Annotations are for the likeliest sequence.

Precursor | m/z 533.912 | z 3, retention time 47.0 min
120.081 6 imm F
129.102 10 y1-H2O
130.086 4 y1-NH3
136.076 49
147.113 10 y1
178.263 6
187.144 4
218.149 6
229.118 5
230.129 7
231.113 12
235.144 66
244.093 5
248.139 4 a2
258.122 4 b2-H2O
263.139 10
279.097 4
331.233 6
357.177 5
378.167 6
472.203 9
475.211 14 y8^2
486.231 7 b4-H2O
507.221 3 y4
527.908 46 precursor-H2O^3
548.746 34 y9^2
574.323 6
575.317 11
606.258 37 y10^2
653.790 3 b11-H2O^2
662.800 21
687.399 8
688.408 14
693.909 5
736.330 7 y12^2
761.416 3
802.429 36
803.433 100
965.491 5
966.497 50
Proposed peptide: QFLDFGRDNAC(+57.02)EK 0.99
Mods: carbamidomethylation on C11; Monoisotopic mass: 1598.7147 Da; Share of listed intensity explained: 29%; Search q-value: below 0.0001; Neutral mass: 1598.714 Da; Stretches of unproven order: F2-L3, G6-N9, A10-E12
Probably mixed in: VYDLNEIAK (2+), giving 218.15 (y2) | 263.14 (b2) | 331.23 (y3) | 378.17 (b3) | 687.40 (y6) | 802.43 (y7) | 965.49 (y8)

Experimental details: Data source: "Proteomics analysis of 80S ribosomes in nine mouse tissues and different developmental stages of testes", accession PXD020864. organism=Mus musculus. Sample details: material: kidney; time: adult; extract: 80S ribosome (monosome) proteins. Protein digestion was performed with trypsin. For these measurements the instrument was Orbitrap Fusion Lumos and fragmentation was done by HCD.